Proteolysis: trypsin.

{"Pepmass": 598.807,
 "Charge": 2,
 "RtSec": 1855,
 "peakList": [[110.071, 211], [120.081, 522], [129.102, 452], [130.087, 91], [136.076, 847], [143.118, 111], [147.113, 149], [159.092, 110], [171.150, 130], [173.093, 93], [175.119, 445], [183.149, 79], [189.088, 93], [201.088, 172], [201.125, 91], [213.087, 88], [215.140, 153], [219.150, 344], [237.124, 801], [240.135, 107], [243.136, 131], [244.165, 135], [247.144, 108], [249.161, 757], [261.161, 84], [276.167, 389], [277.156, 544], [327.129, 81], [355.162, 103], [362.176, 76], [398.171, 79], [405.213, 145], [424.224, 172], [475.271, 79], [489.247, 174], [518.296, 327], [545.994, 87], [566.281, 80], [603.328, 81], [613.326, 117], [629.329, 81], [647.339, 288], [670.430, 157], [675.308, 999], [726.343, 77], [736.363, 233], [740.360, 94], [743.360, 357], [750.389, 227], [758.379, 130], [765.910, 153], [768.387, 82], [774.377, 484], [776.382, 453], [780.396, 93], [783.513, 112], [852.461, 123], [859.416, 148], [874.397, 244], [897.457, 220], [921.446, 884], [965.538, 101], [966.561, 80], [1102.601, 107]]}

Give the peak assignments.
y1 at 175.119; y2 at 276.167; y4 at 475.271; y5 at 603.328; y6 at 750.389; y7 at 897.457; b2 at 201.088; b8 at 921.446; a2 at 173.093; imm. F at 120.081

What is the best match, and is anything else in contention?
1) EAVFFQAQTR, firm, 99%
Apparently also in the isolation window: KQELEDMM[Oxidation]QELETR, charge 3, m/z 599.28; its peaks: y3 at 405.213; y4 at 518.296; y5 at 647.339; b6 at 743.360; b7 at 874.397